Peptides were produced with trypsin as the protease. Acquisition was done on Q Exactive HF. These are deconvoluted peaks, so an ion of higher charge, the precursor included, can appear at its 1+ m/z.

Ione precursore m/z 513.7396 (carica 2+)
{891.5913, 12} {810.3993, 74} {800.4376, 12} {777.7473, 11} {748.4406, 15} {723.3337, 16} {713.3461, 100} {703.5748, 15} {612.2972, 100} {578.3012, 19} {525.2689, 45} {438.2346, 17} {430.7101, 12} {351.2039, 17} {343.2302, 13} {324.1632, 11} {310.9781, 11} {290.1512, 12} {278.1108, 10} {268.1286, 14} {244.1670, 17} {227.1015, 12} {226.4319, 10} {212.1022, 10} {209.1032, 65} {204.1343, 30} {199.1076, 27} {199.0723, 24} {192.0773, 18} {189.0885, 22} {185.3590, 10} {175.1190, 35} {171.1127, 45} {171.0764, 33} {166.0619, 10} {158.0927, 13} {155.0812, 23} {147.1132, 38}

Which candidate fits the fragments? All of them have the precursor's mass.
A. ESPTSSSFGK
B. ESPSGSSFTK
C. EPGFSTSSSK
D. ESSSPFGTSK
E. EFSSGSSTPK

The answer is A. Counting the matched b and y ions gives 8 for A, 3 for B, 2 for C, 2 for D and 2 for E.

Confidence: 99%
Peak assignments: y1 (147.1132), int PT-CO (171.1127), a2 (189.0885), b2-H2O (199.0723), int PT (199.1076), y2 (204.1343), y3 (351.2039), y4 (438.2346), y5 (525.2689), y6 (612.2972), y7 (713.3461), y8 (810.3993)